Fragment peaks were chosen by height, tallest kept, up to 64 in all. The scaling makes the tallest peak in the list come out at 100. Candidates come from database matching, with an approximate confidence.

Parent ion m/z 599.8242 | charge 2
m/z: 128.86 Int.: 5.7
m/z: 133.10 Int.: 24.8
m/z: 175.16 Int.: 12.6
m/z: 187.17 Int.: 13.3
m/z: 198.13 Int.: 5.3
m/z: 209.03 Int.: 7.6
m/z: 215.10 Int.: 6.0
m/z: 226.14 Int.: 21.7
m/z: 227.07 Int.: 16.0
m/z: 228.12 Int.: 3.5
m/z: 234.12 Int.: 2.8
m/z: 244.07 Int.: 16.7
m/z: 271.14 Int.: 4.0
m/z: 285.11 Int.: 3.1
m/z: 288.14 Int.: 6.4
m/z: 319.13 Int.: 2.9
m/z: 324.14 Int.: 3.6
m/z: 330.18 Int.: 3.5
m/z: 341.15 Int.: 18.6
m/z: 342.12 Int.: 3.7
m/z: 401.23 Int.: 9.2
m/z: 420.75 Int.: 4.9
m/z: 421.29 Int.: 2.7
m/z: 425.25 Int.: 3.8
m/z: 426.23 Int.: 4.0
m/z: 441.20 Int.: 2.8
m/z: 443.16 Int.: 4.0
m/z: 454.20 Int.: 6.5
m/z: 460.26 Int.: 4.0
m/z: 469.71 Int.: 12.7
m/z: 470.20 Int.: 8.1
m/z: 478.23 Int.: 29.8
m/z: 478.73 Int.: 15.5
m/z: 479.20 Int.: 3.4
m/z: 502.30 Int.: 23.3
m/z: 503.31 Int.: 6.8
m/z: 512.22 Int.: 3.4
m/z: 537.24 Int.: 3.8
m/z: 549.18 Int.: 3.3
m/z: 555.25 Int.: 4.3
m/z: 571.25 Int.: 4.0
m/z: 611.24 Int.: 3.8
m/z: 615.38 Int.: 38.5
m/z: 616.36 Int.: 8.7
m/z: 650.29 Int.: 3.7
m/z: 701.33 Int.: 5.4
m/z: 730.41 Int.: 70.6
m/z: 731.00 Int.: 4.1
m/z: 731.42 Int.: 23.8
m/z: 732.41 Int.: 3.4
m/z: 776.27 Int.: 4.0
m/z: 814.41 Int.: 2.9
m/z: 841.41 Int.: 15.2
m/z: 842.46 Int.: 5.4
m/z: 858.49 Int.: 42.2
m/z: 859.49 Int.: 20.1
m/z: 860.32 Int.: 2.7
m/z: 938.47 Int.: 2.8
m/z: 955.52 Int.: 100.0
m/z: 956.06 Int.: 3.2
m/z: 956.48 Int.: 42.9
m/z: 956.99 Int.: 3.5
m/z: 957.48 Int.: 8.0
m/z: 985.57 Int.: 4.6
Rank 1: DQPQDITIIR
Reliability: 99%
Molecular formula: C51H87N15O18
Mass error: -1.3 ppm
Backbone bonds with an ion: 8 of 9
Source protein: Carboxyl-terminal-processing protease (Tery_1138, Q116S4)
Species: Trichodesmium erythraeum
Marked peaks: 175.16 (y1) | 226.14 (b2-H2O) | 244.07 (b2) | 271.14 (y2-NH3) | 288.14 (y2) | 324.14 (b3-NH3) | 341.15 (b3) | 401.23 (y3) | 441.20 (a4) | 478.23 (y8++) | 502.30 (y4) | 503.31 (y4 13C) | 615.38 (y5) | 616.36 (y5 13C) | 730.41 (y6) | 841.41 (y7-NH3) | 842.46 (y7-NH3 13C) | 858.49 (y7) | 859.49 (y7 13C) | 938.47 (y8-NH3) | 955.52 (y8)

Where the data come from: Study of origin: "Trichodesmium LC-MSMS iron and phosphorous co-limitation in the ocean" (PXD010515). The material is from Trichodesmium erythraeum IMS101. Experimental condition: strain: IMS101. For digestion, trypsin was used. MS used: Orbitrap Fusion. The fragment scans are low resolution (about ±0.5 m/z).